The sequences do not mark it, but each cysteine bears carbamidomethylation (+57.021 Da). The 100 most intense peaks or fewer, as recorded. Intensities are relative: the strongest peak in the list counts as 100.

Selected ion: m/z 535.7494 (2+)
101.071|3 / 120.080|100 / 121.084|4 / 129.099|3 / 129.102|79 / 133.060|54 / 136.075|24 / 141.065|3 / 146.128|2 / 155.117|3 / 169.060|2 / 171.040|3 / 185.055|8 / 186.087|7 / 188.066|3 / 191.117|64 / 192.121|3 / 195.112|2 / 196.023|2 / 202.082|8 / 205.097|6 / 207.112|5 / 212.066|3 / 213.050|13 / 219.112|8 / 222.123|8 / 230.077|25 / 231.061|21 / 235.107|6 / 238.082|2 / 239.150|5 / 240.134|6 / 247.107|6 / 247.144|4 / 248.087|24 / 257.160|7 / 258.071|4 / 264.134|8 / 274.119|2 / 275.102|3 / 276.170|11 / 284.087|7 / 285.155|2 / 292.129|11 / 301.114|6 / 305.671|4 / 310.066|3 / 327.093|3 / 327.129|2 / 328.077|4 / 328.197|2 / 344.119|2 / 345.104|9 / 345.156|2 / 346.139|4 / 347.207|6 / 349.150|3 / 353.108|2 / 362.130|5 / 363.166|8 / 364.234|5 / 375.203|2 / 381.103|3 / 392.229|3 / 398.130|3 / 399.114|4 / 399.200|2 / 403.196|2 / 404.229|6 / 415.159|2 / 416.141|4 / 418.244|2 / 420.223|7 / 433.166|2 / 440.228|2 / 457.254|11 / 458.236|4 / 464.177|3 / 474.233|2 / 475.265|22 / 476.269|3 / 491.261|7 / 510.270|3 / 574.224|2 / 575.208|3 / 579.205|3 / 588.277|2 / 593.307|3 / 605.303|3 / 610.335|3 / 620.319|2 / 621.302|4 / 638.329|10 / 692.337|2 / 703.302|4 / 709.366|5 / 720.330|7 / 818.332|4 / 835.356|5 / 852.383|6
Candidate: AFKQYANDN (confidence 99%)
Theoretical neutral mass: 1069.4829 Da
Intensity explained: 66%
Bonds covered: 7 of 8
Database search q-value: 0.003
Organism: Streptococcus sp.
Annotation: {"101.071": "Imm-Q", "120.080": "Imm-F", "121.084": "Imm-F isotope", "133.060": "y1", "136.075": "Imm-Y", "186.087": "int(AN)", "191.117": "a2", "192.121": "a2 isotope", "207.112": "int(YA-CO)", "219.112": "b2", "230.077": "y2-H2O", "231.061": "y2-NH3", "235.107": "int(YA)", "248.087": "y2", "257.160": "int(KQ)", "264.134": "int(QY-CO)", "276.170": "int(FK)", "292.129": "int(QY)", "301.114": "int(AND)", "344.119": "y3-H2O", "345.104": "y3-NH3", "347.207": "b3", "349.150": "int(YAN)", "362.130": "y3", "363.166": "int(QYA)", "404.229": "int(FKQ)", "415.159": "y4-H2O", "416.141": "y4-NH3", "420.223": "int(KQY)", "433.166": "y4", "457.254": "b4-H2O", "458.236": "b4-NH3", "464.177": "int(YAND)", "475.265": "b4", "476.269": "b4 isotope", "491.261": "int(KQYA)", "579.205": "y5-NH3", "610.335": "a5", "620.319": "b5-H2O", "621.302": "b5-NH3", "638.329": "b5", "692.337": "b6-NH3", "709.366": "b6", "835.356": "y7-NH3", "852.383": "y7"}

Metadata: Sample origin: Homo sapiens. The sample was digested using trypsin. Instrument: LTQ Orbitrap Elite; fragmentation: HCD.